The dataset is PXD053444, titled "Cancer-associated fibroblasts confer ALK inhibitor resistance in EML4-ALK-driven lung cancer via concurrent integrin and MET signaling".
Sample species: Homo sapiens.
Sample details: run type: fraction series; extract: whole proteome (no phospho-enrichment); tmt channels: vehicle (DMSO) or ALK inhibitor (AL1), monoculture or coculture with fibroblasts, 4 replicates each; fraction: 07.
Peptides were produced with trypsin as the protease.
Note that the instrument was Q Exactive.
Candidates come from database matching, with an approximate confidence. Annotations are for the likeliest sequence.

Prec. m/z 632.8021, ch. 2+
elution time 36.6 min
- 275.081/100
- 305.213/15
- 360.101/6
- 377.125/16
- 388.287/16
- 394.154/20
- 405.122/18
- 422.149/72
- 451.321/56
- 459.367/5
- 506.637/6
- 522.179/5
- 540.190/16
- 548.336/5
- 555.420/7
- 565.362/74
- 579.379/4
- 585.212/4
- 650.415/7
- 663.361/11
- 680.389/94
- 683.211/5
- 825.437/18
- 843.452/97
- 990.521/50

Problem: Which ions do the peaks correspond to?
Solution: 451.321 [y1 +K[TMTpro]]; 565.362 [y2 +N]; 680.389 [y3 +D]; 843.452 [y4 +Y]; 990.521 [y5 +F]; 275.081 [b2 +C[Carbamidomethyl]N]; 422.149 [b3 +F]; 585.212 [b4 +Y]; 548.336 [y2-17]; 663.361 [y3-17]; 825.437 [y4-18]; 405.122 [b3-17]; 683.211 [b5-17]; 394.154 [a3]; 305.213 [whole tag]

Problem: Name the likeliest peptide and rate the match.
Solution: C[Carbamidomethyl]NFYDNK[TMTpro]
Conf.: 0.99
Other candidates: nothing close

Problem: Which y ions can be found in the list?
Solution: y1, y2, y3, y4 and y5.

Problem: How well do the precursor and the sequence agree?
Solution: Taking 632.8012 as the calculated m/z, the error equals +1.4 ppm.

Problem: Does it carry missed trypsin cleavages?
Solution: None present.

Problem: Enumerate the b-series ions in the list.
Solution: b2, b3 and b4.